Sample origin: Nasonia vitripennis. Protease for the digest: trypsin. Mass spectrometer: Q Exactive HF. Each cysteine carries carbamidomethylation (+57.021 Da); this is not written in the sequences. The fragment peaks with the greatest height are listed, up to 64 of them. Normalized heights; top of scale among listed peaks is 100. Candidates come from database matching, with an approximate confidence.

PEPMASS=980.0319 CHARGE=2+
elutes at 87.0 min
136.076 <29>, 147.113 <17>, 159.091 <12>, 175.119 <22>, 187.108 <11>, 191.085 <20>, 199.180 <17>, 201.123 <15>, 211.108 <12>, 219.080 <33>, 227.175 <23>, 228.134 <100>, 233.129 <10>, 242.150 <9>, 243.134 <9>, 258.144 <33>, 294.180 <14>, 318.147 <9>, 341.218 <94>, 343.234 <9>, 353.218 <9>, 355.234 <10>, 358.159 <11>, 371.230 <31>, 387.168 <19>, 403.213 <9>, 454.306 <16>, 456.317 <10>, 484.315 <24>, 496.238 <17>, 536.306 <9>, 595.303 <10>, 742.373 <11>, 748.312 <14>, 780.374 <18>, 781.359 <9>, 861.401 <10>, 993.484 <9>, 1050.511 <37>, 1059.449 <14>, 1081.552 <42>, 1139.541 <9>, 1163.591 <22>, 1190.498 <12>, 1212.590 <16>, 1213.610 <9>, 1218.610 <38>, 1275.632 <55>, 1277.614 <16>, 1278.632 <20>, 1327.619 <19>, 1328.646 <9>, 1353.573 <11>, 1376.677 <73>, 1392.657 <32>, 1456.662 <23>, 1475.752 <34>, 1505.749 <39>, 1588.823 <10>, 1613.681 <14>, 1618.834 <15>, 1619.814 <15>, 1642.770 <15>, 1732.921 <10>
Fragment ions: y1+ = 147.113, y2+ = 294.180, y4+ = 536.306, y6+ = 780.374, y8+ = 993.484, y9+ = 1050.511, y10+ = 1163.591, y11+ = 1278.632, y12+ = 1392.657, y13+ = 1505.749, y14+ = 1618.834, b2+ = 228.134, b3+ = 341.218, b4+ = 454.306, b2-NH3+ = 211.108, internal QLI = 355.234, internal DEI = 358.159
Possible sequences:
1. VQLILNDLGNVEDEIFK (0.90)
Mods: none | Formula: C88H143N21O29 | Calculated monoisotopic mass: 1958.0361 Da | Precursor mass error: +6.7 ppm | Explained intensity: 35% | Cleavages seen: 12 of 16